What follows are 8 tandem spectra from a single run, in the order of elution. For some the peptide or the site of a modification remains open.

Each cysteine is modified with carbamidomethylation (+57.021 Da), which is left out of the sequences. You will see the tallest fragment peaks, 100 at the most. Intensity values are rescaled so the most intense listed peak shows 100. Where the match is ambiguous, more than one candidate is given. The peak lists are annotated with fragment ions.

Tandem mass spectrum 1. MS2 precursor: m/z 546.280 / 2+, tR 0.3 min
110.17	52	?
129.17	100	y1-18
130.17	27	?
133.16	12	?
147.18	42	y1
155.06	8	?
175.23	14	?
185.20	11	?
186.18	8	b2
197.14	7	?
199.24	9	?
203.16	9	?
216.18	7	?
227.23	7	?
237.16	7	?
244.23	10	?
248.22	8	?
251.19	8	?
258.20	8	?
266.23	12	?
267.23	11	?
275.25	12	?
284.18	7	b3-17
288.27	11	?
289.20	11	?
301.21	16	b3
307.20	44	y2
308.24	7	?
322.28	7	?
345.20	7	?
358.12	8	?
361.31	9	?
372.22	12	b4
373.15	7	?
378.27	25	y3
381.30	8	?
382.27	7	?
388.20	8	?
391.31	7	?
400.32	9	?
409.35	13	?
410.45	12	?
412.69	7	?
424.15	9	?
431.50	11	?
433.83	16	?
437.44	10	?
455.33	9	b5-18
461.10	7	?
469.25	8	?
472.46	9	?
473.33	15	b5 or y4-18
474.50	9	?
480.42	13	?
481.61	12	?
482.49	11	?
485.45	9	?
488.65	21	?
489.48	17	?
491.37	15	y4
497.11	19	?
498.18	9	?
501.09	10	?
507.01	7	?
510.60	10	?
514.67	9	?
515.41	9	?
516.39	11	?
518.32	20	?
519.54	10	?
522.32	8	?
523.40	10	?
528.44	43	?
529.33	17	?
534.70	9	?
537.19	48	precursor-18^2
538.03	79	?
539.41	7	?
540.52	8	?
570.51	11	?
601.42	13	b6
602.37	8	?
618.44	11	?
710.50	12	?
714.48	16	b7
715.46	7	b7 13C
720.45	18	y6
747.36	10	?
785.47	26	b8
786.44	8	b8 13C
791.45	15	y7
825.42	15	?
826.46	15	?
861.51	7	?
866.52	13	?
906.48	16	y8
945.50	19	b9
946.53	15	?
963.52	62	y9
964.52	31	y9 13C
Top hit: KGDATQLACK
Est. probability: 99%
PTMs: only the fixed ones | Elemental formula: C44H78N14O16S | Cleavages seen: 8 of 9 | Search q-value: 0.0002 | Measured neutral mass: 1090.545 Da | Stretches of unproven order: T5-Q6

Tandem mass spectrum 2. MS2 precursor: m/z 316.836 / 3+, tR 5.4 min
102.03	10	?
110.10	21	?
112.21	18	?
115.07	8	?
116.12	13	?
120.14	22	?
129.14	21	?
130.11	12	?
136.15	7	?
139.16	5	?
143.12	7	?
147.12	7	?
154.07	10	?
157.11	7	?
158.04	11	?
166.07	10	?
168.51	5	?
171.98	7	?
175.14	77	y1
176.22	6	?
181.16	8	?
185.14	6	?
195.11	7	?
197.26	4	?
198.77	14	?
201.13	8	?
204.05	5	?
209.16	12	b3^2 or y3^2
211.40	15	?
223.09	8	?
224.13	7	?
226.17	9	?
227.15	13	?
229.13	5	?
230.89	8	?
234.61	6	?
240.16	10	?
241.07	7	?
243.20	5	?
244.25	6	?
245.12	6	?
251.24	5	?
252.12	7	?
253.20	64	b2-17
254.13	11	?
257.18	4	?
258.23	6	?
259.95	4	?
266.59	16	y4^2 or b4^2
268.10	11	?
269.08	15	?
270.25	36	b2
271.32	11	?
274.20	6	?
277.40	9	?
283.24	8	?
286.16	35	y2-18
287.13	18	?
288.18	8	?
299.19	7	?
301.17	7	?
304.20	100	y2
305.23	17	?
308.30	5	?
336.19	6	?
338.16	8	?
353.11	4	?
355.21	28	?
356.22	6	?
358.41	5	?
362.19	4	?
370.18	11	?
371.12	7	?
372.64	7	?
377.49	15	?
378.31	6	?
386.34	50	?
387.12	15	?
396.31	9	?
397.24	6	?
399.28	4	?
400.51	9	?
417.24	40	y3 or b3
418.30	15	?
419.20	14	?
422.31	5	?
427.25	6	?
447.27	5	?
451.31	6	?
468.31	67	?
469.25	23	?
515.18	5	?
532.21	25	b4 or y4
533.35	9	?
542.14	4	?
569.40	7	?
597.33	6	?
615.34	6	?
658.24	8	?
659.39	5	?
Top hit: LRM[Oxidation]DLER
Est. probability: 50%
Other candidates: IRM[Oxidation]DLER (prob. 50%)
Leucine and isoleucine cannot be told apart here.
Measured neutral mass: 947.486 Da

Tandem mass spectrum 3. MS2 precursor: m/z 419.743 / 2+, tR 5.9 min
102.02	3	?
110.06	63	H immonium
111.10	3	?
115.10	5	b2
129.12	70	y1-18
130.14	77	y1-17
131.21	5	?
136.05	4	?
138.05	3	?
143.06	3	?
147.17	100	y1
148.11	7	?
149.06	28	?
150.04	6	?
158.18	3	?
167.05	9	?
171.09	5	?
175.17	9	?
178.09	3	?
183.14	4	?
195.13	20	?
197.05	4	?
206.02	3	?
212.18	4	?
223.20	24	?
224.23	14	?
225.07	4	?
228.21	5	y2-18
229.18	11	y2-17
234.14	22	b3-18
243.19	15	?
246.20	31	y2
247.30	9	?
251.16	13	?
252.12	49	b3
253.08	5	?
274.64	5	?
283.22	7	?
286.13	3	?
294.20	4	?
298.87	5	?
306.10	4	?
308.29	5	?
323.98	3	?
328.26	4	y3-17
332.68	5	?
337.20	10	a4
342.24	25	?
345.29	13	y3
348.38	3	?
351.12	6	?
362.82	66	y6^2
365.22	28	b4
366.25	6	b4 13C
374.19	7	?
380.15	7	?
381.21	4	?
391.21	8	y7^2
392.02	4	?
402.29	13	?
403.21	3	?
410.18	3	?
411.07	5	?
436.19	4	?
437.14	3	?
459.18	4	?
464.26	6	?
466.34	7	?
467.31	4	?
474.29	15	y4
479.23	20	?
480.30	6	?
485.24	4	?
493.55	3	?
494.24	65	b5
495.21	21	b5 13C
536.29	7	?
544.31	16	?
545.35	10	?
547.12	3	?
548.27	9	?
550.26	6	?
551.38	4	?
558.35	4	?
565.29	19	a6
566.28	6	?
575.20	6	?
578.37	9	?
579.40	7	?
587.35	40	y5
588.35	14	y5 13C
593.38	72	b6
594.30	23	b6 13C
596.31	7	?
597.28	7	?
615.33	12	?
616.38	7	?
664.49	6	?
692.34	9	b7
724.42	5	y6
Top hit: GGHLEVVK
Est. probability: 99%
PTMs: none | Elemental formula: C37H63N11O11 | Cleavages seen: 7 of 7 | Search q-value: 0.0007 | Measured neutral mass: 837.471 Da | Stretches of unproven order: none

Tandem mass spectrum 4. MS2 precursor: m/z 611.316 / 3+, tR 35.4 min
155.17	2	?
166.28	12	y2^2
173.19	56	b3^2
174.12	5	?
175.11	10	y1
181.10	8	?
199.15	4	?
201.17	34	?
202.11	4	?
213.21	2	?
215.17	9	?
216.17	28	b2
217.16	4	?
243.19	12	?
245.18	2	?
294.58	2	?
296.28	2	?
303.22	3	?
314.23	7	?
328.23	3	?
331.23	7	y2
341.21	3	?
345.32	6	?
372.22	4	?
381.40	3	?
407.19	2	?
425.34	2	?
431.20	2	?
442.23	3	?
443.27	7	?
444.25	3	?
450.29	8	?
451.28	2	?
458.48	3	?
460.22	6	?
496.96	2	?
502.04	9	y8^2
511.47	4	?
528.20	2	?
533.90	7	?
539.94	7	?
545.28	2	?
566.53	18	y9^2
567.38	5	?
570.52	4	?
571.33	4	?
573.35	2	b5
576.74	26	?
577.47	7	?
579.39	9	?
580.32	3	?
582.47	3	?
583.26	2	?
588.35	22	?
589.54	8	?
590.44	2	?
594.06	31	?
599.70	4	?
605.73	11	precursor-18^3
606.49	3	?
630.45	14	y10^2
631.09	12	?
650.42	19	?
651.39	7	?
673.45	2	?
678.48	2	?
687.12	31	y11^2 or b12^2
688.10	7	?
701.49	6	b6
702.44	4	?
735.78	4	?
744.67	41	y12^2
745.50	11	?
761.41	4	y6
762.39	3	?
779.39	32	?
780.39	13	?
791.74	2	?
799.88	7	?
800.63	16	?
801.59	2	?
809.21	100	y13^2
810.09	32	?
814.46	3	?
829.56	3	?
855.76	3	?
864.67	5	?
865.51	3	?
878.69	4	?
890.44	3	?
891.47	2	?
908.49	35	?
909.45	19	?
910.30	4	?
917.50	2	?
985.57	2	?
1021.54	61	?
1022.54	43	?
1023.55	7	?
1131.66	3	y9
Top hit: SQEDLKEQLAMVERR
Est. probability: 99%
PTMs: none | Elemental formula: C75H130N24O27S | Cleavages seen: 8 of 14 | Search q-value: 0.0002 | Measured neutral mass: 1830.926 Da | Stretches of unproven order: S1-Q2, D4-L5, Q8-L9, A10-E13

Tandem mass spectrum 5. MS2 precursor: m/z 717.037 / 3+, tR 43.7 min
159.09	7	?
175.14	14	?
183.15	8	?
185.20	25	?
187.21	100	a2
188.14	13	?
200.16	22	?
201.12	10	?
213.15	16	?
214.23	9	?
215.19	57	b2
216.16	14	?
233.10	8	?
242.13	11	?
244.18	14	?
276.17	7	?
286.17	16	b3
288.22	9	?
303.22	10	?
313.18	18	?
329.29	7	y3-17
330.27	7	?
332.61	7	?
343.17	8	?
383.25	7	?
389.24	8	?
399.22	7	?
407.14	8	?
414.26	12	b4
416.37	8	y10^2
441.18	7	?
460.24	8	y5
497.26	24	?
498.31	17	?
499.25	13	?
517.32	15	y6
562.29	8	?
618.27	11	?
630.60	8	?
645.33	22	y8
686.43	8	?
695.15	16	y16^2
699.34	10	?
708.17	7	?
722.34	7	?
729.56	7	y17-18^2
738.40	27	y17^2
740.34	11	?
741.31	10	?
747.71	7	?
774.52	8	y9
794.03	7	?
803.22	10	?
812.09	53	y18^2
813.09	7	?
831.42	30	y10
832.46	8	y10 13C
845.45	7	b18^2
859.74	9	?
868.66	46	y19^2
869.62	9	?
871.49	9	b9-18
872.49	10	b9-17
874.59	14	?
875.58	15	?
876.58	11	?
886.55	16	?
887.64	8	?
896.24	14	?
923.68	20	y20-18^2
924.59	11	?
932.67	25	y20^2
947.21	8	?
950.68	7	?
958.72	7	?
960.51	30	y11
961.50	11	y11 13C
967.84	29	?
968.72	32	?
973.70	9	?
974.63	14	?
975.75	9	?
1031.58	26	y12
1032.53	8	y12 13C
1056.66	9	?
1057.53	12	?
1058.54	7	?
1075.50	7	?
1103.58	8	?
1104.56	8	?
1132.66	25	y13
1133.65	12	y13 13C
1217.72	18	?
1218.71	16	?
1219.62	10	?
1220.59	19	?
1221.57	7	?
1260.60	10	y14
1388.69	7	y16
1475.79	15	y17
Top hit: TLAQLFSGAQTAEGEGAGGGAKK
Est. probability: 99%
PTMs: none | Elemental formula: C91H149N27O33 | Cleavages seen: 15 of 22 | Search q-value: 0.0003 | Measured neutral mass: 2148.089 Da | Stretches of unproven order: T1-L2, G8-A9, G16-A17, G19-K23

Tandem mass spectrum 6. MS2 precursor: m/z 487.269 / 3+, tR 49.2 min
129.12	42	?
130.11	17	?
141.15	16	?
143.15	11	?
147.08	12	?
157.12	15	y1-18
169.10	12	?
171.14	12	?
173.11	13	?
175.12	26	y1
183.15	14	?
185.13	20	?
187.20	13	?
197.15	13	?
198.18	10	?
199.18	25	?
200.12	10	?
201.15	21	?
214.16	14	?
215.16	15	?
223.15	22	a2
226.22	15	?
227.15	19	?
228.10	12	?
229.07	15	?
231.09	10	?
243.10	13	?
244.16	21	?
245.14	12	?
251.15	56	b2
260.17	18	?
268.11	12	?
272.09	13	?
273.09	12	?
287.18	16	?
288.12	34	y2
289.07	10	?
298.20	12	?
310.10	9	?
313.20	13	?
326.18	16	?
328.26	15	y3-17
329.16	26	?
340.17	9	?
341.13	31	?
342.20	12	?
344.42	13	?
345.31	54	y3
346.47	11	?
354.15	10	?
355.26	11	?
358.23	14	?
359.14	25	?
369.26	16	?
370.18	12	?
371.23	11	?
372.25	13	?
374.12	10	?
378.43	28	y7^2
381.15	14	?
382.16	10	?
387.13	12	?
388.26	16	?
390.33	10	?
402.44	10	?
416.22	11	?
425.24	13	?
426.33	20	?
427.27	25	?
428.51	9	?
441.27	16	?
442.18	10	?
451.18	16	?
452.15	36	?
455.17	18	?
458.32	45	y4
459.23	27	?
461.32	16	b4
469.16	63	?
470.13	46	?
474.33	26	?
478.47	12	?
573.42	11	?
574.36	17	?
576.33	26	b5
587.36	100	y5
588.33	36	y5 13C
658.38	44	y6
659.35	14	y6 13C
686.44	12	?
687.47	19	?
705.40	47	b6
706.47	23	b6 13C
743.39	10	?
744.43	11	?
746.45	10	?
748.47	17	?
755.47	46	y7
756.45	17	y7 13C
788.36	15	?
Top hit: HLPLDEPAELGLR
Est. probability: 99%
PTMs: none | Elemental formula: C65H106N18O20 | Cleavages seen: 10 of 12 | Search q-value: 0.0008 | Measured neutral mass: 1458.785 Da | Stretches of unproven order: H1-L2, P3-L4

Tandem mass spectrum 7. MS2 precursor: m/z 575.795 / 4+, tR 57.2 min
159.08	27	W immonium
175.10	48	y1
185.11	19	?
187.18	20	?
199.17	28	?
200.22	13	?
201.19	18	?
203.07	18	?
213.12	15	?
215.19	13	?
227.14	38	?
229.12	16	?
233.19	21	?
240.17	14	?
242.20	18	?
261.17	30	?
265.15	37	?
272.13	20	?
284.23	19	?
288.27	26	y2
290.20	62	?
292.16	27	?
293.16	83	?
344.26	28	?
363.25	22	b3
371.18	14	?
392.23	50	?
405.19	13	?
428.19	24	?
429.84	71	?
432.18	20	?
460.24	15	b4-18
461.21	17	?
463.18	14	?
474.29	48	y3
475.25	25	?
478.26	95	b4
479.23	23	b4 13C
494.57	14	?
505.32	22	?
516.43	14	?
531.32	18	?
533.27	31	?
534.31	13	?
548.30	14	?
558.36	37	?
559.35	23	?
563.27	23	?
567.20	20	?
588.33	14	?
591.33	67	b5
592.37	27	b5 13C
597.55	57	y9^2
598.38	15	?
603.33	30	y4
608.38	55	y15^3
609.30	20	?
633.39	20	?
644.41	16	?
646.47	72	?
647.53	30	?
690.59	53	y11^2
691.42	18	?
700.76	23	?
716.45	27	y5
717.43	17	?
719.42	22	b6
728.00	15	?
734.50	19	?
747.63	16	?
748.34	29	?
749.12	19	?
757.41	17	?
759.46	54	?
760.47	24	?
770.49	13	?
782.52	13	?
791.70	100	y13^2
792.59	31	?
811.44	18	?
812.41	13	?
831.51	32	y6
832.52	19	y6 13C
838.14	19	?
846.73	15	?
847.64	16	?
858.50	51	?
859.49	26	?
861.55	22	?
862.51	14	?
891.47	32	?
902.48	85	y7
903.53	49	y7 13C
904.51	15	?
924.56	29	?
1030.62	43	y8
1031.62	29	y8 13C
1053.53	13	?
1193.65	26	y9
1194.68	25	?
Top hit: KAYDLQSDSVYKADLEWLR
Est. probability: 99%
PTMs: none | Elemental formula: C104H158N26O33 | Cleavages seen: 14 of 18 | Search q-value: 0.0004 | Measured neutral mass: 2299.151 Da | Stretches of unproven order: K1-Y3, S7-D8, S9-V10

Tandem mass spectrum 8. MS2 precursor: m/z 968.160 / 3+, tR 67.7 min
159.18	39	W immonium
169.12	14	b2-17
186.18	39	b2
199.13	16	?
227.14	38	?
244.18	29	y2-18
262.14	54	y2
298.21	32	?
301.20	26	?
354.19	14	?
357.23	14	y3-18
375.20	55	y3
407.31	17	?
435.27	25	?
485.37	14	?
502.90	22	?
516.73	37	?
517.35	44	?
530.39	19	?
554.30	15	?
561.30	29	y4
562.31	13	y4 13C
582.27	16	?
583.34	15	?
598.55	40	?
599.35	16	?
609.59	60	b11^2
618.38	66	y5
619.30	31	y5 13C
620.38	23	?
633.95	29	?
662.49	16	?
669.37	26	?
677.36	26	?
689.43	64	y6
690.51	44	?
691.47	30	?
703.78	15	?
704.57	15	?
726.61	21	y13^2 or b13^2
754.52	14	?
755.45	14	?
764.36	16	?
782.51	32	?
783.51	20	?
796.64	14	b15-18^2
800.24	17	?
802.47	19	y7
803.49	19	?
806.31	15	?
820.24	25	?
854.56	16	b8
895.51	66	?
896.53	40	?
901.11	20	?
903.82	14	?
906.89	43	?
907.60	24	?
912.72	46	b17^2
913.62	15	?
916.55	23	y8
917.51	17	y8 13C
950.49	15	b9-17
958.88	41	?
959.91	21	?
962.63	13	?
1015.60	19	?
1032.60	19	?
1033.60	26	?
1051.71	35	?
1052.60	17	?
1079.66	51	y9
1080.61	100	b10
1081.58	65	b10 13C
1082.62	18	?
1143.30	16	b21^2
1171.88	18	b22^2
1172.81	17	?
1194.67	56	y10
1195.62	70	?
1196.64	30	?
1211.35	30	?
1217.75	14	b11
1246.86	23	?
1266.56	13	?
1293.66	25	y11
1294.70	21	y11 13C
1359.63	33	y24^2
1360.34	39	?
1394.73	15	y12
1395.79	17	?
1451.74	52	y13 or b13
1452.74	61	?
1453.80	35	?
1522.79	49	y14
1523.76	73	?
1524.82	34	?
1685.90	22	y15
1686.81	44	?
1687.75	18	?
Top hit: GKPEAHFSLIHYAGTVDYNIAGWLDK
Est. probability: 99%
PTMs: none | Elemental formula: C135H196N34O38 | Cleavages seen: 16 of 25 | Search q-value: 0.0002 | Measured neutral mass: 2901.458 Da | Stretches of unproven order: G1-K2, P3-S8, A13-G14, D25-K26

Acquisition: Organism(s): Homo sapiens. Sample conditions: material: skeletal muscle biopsy; clinical group: healthy (no neuromuscular disorder); extract: whole tissue protein lysate, tryptic digest. The sample was digested using trypsin. Fragmentation was carried out by HCD, with Orbitrap Fusion Lumos as the instrument. Low-resolution MS/MS; allow 0.5 m/z on fragment masses.